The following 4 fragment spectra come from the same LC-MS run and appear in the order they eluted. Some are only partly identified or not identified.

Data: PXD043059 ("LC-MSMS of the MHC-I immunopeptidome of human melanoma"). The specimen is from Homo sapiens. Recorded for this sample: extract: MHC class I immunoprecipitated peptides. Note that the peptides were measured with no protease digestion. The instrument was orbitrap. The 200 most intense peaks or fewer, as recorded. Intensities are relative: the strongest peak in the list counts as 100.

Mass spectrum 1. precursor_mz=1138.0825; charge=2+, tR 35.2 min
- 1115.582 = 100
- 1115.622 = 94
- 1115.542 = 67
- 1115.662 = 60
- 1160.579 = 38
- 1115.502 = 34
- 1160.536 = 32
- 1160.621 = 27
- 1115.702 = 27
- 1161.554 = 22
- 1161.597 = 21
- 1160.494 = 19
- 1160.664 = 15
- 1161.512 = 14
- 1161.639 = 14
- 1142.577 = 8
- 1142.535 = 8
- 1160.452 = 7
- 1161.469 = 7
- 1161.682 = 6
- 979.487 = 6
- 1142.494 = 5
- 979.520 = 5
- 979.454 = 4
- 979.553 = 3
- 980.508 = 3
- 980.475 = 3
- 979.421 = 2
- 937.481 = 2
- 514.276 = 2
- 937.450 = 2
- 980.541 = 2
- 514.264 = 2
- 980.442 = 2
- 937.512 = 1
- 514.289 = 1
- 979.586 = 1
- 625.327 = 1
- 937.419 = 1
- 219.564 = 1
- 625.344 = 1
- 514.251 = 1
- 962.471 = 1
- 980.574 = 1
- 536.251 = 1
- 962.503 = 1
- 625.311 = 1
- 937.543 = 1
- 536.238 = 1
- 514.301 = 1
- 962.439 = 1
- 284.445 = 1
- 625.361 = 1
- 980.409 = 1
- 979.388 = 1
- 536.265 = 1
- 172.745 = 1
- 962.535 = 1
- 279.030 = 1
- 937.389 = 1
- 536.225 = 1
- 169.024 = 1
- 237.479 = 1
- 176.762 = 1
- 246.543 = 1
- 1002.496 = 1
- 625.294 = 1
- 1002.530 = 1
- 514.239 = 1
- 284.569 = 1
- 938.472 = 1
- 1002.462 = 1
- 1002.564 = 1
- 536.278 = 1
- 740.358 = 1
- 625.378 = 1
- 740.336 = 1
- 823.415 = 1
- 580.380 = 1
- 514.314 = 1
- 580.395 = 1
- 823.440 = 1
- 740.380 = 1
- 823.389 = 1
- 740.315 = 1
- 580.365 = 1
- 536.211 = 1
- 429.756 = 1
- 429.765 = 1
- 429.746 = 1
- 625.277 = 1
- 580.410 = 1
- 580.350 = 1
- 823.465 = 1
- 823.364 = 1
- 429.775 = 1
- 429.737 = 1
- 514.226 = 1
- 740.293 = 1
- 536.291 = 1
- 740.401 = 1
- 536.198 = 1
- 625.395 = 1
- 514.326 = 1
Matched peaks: none
Interpretation: none found
Precursor neutral mass: 2274.150 Da

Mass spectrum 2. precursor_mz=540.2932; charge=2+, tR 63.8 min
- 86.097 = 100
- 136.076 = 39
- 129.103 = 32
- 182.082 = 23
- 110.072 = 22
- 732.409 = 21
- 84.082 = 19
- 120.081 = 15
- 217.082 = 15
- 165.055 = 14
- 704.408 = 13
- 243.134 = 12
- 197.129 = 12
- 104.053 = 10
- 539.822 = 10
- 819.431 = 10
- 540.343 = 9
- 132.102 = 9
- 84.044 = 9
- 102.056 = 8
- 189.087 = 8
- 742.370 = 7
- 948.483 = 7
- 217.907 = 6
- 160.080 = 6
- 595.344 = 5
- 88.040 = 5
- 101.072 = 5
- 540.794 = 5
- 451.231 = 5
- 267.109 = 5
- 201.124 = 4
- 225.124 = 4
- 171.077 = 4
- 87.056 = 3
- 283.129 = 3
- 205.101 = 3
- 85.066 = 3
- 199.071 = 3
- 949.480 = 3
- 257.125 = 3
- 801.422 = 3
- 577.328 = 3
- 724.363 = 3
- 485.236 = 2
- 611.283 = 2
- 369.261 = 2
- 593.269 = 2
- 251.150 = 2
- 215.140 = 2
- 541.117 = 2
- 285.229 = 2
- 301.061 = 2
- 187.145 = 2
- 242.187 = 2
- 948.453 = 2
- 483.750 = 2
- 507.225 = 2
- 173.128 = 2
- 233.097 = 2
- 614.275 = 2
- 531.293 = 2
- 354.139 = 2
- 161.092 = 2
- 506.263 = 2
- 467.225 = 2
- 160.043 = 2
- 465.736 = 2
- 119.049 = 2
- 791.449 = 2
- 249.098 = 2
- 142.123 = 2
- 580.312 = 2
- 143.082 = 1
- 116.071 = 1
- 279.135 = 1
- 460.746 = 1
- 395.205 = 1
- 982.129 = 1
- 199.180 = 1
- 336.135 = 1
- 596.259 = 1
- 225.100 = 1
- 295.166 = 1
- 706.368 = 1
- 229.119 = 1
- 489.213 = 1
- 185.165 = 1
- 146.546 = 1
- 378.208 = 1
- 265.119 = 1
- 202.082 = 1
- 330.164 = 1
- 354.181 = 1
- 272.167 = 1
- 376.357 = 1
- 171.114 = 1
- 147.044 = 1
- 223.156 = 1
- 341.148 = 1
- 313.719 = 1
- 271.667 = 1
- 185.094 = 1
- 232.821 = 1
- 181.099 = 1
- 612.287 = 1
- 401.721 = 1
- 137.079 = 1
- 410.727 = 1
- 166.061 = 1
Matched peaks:
132.102	y1
485.236	y4
614.275	y5
742.370	y6
225.124	b2
595.344	b5
732.409	b6
819.431	b7
948.483	b8
243.134	y2-H2O
330.164	y3-H2O
467.225	y4-H2O
596.259	y5-H2O
724.363	y6-H2O
577.328	b5-H2O
801.422	b7-H2O
465.736	b8-H2O^2
84.044	a1
197.129	a2
704.408	a6
531.293	precursor-H2O^2
189.087	int(SE-CO)
199.071	int(SE-H2O)
217.082	int(SE)
225.100	int(HS)
242.187	int(LK)
249.098	int(EH-H2O)
267.109	int(EH)
354.139	int(EHS)
395.205	int(KEH)
84.082	imm. K-NH3
86.097	imm. L/I
101.072	imm. Q
102.056	imm. E
110.072	imm. H
949.480	b8 13C
Interpretation: (-17.03)-QLLKEHSEL, probability 98%
Formula: C48H78N12O16 | Monoisotopic mass: 1078.5659 Da | Precursor neutral mass: 1078.572 Da | Stretches of unproven order: Q1-L2

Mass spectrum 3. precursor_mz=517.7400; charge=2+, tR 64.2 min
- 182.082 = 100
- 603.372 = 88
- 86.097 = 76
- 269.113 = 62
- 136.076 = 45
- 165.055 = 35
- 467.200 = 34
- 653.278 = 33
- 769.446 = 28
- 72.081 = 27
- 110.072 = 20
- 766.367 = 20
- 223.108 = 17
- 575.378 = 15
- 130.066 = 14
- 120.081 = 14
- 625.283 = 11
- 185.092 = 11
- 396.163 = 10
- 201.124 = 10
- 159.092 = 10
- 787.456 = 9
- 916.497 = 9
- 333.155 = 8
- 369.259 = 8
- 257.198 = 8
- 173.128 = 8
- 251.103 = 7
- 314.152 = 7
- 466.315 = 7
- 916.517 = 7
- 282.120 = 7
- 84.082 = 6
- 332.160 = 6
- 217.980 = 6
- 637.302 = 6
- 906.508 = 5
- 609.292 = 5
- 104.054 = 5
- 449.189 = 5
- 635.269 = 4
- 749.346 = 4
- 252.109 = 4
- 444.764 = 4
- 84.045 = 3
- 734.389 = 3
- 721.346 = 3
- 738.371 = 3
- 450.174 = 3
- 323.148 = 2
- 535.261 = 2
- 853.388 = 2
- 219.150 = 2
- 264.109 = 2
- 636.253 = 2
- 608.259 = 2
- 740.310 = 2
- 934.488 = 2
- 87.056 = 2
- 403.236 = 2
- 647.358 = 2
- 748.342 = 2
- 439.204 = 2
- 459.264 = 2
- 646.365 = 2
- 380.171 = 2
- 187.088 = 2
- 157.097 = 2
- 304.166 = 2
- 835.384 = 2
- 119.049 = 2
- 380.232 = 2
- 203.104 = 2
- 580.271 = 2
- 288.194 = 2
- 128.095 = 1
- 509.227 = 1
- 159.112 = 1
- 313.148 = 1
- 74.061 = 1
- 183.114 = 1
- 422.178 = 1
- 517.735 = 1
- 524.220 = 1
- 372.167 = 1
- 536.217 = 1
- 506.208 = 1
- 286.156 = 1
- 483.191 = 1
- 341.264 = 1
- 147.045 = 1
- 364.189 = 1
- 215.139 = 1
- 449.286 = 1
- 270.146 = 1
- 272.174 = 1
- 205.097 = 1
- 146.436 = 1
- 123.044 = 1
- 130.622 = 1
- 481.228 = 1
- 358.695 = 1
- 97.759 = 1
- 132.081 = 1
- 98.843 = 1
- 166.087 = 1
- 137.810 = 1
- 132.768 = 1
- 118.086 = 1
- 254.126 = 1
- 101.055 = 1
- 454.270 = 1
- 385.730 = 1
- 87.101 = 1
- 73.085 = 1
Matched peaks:
182.082	y1
269.113	y2
282.120	b3
396.163	b4
467.200	b5
653.278	b6
766.367	b7
853.388	b8
251.103	y2-H2O
364.189	y3-H2O
264.109	b3-H2O
449.189	b5-H2O
450.174	b5-NH3
635.269	b6-H2O
636.253	b6-NH3
835.384	b8-H2O
254.126	a3
439.204	a5
625.283	a6
738.371	a7
509.227	precursor-NH3^2
517.735	precursor^2
173.128	int(LS-CO)
183.114	int(LS-H2O)
201.124	int(LS)
252.109	int(HN)
323.148	int(HNA)
372.167	int(NAW)
380.171	int(GHNA)
86.097	imm. L/I
87.056	imm. N
110.072	imm. H
136.076	imm. Y
159.092	imm. W
87.101	imm. L/I 13C
Interpretation: SGHNAWLSY, probability 95%
Formula: C47H63N13O14 | Monoisotopic mass: 1033.4617 Da | Precursor neutral mass: 1033.465 Da | Stretches of unproven order: S1-H3

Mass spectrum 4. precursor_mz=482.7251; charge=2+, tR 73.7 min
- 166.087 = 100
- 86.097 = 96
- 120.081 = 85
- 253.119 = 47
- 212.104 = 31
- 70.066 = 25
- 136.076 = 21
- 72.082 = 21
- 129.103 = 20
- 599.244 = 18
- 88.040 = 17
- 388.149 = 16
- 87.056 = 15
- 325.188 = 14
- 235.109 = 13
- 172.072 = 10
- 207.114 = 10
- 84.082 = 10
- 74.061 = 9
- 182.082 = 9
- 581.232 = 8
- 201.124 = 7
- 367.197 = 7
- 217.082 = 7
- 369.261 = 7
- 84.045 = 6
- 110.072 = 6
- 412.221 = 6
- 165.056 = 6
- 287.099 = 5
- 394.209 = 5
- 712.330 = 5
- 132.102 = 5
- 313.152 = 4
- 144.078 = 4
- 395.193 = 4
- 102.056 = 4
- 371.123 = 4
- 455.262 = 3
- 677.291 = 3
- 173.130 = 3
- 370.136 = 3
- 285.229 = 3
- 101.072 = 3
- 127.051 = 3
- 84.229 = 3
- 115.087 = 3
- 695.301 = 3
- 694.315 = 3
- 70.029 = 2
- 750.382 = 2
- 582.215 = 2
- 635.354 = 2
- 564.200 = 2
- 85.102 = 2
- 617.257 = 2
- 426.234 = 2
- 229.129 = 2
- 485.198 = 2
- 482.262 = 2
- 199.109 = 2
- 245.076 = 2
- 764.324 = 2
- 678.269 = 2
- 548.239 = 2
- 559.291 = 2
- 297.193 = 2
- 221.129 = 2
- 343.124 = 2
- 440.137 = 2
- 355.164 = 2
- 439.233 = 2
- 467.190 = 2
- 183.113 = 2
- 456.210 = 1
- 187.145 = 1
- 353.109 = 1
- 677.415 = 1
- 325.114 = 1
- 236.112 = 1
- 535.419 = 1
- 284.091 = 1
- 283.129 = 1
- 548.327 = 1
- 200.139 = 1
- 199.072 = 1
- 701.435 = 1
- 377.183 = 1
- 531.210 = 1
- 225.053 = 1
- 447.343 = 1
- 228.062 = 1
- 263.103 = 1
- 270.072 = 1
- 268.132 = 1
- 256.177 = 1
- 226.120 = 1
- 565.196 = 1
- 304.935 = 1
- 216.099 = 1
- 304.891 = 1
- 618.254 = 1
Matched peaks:
166.087	y1
253.119	y2
172.072	b2
287.099	b3
388.149	b4
485.198	b5
599.244	b6
712.330	b7
235.109	y2-H2O
559.291	y5-H2O
270.072	b3-NH3
370.136	b4-H2O
371.123	b4-NH3
467.190	b5-H2O
581.232	b6-H2O
582.215	b6-NH3
694.315	b7-H2O
695.301	b7-NH3
87.056	a1
144.078	a2
173.130	int(LS-CO)
183.113	int(LS-H2O)
199.072	int(DT-H2O)
199.109	int(TP)
201.124	int(LS)
212.104	int(PN)
217.082	int(DT)
313.152	int(TPN)
325.188	int(PNL)
412.221	int(PNLS)
426.234	int(TPNL)
70.066	imm. P
74.061	imm. T
86.097	imm. L/I
88.040	imm. D
120.081	imm. F
236.112	y2-H2O 13C
Interpretation: NGDTPNLSF, probability 98%
Formula: C41H61N11O16 | Monoisotopic mass: 963.4298 Da | Precursor neutral mass: 963.436 Da | Stretches of unproven order: N1-G2